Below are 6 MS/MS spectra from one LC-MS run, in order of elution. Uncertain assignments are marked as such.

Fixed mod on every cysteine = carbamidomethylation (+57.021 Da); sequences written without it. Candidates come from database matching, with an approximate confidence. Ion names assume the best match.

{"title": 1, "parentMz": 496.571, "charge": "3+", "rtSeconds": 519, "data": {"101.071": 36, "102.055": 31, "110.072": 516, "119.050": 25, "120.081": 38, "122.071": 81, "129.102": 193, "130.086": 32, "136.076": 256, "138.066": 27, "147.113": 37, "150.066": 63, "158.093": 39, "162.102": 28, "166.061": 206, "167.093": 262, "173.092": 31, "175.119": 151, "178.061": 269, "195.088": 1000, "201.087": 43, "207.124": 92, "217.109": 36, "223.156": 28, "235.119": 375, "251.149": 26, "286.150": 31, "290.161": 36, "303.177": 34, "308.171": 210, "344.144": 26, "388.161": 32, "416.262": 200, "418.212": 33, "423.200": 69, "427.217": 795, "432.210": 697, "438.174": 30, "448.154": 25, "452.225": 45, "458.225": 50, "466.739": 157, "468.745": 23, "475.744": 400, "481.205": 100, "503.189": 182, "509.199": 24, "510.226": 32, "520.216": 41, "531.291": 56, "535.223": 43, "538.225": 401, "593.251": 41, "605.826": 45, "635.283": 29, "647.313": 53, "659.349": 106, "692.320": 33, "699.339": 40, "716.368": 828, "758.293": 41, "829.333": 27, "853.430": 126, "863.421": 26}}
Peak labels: y1 175.119, y2 303.177, y3 416.262, y4 531.291, y5 659.349, y6 716.368, y7 853.430, y7^2 427.217, y8^2 475.744, y11^2 647.313, b2 195.088, b3 308.171, b4 423.200, b5 538.225, b6 635.283, y1-17 158.093, y2-17 286.150, y6-17 699.339, y7-18^2 418.212, y8-18^2 466.739, b3-18 290.161, b5-18 520.216, a2 167.093, int(PH-28) 207.124, int(HL-28) 223.156, int(PH) 235.119, int(HL) 251.149, int(LDD) 344.144, int(HGQD) 438.174, int(HLDD) 481.205, int(PHGQD) 535.223, imm Q 101.071, imm H 110.072
Possible sequences:
1. GHLDDPHGQDIQR (confidence 0.99)
Molecular formula: C61H94N22O22
Monoisotopic mass: 1486.6913 Da
Neutral mass: 1486.691 Da

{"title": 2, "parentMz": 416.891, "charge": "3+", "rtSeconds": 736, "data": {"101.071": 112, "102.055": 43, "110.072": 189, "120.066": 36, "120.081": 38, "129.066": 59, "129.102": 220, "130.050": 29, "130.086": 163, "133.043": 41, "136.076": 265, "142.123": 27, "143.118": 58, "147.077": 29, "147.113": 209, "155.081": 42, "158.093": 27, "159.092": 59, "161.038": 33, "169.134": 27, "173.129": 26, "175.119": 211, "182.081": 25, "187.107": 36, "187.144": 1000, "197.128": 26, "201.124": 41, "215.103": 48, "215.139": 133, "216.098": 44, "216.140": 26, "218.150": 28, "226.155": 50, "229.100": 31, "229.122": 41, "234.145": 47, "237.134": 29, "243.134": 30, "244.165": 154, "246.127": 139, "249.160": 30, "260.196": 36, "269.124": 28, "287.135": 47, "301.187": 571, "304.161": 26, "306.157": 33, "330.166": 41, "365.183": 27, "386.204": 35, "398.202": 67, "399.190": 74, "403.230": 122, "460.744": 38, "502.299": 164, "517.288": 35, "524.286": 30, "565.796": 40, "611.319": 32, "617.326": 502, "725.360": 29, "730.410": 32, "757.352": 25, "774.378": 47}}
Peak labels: y1 147.113, y2 260.196, y6^2 403.230, y7^2 460.744, y8^2 517.288, b2 216.098, y1-18 129.102, y1-17 130.086, y9-17^2 565.796, a3 301.187, imm E 102.055, imm Y 136.076
Possible sequences:
1. TNLDRPEYLK (confidence 0.85)
Molecular formula: C55H89N15O18
Monoisotopic mass: 1247.6510 Da
Neutral mass: 1247.651 Da

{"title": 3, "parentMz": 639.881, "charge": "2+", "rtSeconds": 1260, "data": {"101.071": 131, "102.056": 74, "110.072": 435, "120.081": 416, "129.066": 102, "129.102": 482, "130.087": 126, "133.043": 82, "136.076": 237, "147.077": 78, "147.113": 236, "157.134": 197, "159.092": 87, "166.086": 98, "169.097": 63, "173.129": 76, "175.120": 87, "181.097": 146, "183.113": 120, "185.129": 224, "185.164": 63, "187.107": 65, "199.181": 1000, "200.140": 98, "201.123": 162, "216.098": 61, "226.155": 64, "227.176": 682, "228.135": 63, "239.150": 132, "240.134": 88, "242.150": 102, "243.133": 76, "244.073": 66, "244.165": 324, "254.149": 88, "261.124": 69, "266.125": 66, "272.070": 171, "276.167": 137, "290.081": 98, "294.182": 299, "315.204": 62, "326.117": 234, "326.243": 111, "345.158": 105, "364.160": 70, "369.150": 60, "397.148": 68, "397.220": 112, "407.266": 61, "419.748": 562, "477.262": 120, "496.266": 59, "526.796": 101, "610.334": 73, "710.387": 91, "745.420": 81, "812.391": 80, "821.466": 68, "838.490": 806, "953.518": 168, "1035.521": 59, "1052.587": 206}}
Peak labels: y1 147.113, y7 838.490, y7^2 419.748, y8 953.518, y8^2 477.262, y9 1052.587, y9^2 526.796, b2 227.176, b3 326.243, y1-18 129.102, y1-17 130.087, y7-17 821.466, a2 199.181, int(PNQR) 496.266, imm Q 101.071
Possible sequences:
1. LIVDPNQRPVK (confidence 0.70)
Neutral mass: 1277.747 Da

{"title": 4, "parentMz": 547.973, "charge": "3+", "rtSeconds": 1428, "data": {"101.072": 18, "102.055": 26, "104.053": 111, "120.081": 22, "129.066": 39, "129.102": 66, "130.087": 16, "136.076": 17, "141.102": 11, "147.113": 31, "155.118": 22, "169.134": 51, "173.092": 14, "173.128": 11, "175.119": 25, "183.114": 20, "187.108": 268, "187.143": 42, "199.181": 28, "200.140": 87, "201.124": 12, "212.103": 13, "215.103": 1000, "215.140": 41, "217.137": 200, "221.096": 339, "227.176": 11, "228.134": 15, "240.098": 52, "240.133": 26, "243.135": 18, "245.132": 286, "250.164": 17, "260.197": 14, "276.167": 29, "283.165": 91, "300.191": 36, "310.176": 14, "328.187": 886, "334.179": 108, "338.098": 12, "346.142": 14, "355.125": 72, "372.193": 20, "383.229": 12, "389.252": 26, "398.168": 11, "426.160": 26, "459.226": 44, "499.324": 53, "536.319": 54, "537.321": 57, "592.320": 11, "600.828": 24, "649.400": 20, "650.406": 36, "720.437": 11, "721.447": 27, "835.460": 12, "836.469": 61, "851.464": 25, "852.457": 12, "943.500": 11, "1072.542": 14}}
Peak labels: y1 147.113, y2 260.197, y5 499.324, y5^2 250.164, y11^2 600.828, b2 228.134, y1-18 129.102, y1-17 130.087, y11-17^2 592.320, a2 200.140, imm E 102.055
Possible sequences:
1. NITIKEDESLPAAIK (confidence 0.90)
Molecular formula: C72H124N18O25
Monoisotopic mass: 1640.8985 Da
Neutral mass: 1640.897 Da

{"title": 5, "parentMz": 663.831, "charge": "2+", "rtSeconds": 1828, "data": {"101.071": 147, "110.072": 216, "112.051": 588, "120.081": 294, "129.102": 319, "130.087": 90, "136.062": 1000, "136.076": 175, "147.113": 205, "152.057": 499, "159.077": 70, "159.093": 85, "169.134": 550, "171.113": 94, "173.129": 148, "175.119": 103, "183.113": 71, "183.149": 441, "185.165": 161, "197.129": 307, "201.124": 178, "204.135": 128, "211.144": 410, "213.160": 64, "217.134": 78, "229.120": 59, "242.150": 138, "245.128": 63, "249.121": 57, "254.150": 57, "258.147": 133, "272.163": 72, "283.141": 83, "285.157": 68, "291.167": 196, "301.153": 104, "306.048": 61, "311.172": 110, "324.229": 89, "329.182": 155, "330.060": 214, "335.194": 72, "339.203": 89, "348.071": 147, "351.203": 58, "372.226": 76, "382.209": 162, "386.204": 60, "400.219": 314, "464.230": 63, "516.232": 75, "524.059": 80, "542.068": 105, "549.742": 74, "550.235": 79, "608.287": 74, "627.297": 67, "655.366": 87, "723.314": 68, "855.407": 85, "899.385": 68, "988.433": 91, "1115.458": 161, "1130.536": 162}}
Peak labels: y1 147.113, y3 335.194, y4 464.230, y5 627.297, y7 855.407, y9 1130.536, b2 197.129, y1-18 129.102, y1-17 130.087, a2 169.134, imm Q 101.071, imm F 120.081, imm Y 136.076
Possible sequences:
1. PVFQDLYESTK (confidence 0.85)
Molecular formula: C61H91N13O20
Monoisotopic mass: 1325.6503 Da
Neutral mass: 1325.647 Da

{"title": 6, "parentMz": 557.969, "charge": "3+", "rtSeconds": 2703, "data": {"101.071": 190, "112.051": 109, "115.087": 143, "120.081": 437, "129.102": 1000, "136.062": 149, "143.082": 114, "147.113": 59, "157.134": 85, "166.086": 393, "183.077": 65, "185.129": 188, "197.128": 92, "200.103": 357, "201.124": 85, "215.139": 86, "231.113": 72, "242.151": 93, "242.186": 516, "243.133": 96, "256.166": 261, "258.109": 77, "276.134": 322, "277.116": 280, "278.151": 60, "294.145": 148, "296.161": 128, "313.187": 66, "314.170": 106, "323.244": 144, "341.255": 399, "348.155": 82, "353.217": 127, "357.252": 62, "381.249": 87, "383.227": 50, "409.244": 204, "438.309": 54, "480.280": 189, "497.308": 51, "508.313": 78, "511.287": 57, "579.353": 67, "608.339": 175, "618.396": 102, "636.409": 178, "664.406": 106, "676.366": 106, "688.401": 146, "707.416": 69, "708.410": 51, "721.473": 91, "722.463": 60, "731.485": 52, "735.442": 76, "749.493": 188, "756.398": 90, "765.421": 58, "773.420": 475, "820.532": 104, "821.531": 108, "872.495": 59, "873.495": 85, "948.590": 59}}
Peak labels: y1 147.113, y3 357.252, y6 688.401, y14^2 765.421, b2 143.082, b3 258.109, y1-18 129.102, y2-18 242.186, a2 115.087, imm F 120.081
Possible sequences:
1. AADLDAADKLPFSPIK (confidence 0.45)
Neutral mass: 1670.885 Da

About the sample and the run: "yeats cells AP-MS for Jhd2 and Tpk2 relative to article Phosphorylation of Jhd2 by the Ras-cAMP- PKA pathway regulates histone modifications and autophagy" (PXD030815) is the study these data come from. Sampled organism(s): Saccharomyces cerevisiae. The study asks how glucose availability, via the Ras-cAMP-PKA pathway, regulates histone H3K4 trimethylation through phosphorylation of the demethylase Jhd2 by the PKA subunit Tpk2. Affinity purification-mass spectrometry of tagged Jhd2 and Tpk2 from yeast was used to find interacting proteins and to map Jhd2 phosphorylation sites (S321, S340). Yeast grown in YPD to OD600 1.0; bead-beater lysis; anti-FLAG or IgG bead pull-down of tagged bait; on-bead reduction, alkylation, trypsin digestion; C18 desalting; nanoLC (PepMap C18, 70 min gradient) on Q Exactive HF, DDA; Proteome Discoverer search with phosphosites. Recorded for this sample: material: affinity-purified protein complexes from cell lysate; medium: YPD rich medium; time: grown to OD600 1.0; extract: anti-FLAG or IgG bead affinity purification, on-bead trypsin digest. The digesting enzyme was trypsin. These are HCD spectra acquired on Q Exactive HF.